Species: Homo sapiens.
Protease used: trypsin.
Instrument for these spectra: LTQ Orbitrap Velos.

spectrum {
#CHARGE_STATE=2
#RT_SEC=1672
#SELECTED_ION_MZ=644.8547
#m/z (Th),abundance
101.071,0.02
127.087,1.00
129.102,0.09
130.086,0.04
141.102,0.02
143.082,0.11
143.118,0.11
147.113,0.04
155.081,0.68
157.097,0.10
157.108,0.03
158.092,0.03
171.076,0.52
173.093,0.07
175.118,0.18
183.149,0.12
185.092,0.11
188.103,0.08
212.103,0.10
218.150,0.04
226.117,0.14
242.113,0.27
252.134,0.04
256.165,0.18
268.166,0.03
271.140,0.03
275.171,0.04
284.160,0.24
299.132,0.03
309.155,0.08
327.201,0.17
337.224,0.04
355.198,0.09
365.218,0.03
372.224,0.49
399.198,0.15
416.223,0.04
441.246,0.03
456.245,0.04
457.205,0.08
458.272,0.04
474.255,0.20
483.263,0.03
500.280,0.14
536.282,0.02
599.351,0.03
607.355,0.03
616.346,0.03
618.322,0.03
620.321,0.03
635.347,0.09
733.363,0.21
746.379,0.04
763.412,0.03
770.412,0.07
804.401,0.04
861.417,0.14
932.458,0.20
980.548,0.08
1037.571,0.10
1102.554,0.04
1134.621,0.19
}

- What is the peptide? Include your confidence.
  GPPGPIGNVGAPGAK [0.99]

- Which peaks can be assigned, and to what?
  127.087 = a2, 155.081 = b2, 372.224 = y4, 1134.621 = y13, 226.117 = internal GAP, 500.280 = y6, 157.097 = internal VG, 1037.571 = y12, 129.102 = y1-H2O, 355.198 = y4-NH3, 309.155 = b4, 980.548 = y11, 770.412 = y9, 147.113 = y1, 275.171 = y3, 218.150 = y2, 252.134 = b3, 130.086 = y1-NH3, 599.351 = y7, 271.140 = internal GNV, 365.218 = internal PGPI, 268.166 = internal GPI, 616.346 = y14++, 536.282 = internal PGPIGN

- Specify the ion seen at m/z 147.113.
  m/z 147.113: y1, the last residue (K), charge 1+.

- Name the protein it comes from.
  Collagen alpha-1(I) chain (COL1A1, P02452), residues 848 to 862.

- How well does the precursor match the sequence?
  From the calculated m/z, 644.8540, an error of +1.0 ppm follows.